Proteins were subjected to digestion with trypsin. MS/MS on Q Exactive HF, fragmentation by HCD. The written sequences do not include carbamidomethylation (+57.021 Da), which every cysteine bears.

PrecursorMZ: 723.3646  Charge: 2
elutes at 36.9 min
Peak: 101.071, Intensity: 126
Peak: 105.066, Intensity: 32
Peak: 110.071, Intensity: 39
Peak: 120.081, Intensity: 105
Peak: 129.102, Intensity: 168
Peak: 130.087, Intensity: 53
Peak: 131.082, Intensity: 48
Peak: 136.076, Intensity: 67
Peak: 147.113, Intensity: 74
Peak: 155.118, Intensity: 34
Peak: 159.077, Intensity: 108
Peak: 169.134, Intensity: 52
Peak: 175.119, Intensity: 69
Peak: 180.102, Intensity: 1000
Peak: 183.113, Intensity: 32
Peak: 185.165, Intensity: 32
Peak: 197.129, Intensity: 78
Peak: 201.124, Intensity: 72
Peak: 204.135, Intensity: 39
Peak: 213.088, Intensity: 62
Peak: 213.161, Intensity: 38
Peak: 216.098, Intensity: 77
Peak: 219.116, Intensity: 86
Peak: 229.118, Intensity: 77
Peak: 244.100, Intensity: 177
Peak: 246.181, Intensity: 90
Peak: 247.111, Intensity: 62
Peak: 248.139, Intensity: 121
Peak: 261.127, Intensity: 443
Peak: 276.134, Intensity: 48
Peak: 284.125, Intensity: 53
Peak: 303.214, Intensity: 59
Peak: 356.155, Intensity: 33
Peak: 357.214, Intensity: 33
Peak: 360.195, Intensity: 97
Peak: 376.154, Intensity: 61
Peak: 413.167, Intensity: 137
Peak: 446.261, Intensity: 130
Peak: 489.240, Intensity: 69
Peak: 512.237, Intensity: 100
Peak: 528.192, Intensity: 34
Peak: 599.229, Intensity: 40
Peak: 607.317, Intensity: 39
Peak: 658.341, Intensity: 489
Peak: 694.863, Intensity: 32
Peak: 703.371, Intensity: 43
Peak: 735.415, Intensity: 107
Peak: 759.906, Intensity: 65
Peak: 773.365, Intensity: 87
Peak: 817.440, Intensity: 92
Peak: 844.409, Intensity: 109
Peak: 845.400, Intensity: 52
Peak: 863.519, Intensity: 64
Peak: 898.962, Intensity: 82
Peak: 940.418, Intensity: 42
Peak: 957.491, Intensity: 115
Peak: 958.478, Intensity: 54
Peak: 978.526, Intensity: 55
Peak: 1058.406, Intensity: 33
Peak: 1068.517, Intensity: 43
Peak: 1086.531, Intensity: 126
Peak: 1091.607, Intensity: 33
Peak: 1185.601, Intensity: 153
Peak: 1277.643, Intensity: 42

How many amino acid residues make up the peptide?
The peptide is 13 residues long.

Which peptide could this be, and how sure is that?
LM(+15.99)VELADPDAEVK [almost certain]

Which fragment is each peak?
129.102: y1-H2O
130.087: y1-NH3
147.113: y1
197.129: b2-CH4SO
246.181: y2
261.127: b2
284.125: int(ADP)
357.214: y3-H2O
360.195: b3
376.154: int(M(+15.99)VE)
413.167: int(PDAE)
446.261: y4
489.240: b4
512.237: int(PDAEV)
658.341: y6
773.365: y7
844.409: y8
957.491: y9
1068.517: y10-H2O
1086.531: y10
1185.601: y11

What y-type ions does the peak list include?
y1, y2, y4, y6, y7, y8, y9, y10 and y11.

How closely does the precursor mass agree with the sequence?
The calculated m/z comes out at 723.3632, for an error of +1.9 ppm.

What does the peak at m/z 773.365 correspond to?
mz=773.365; ion=y7; description=the last 7 residues (DPDAEVK), charge 1+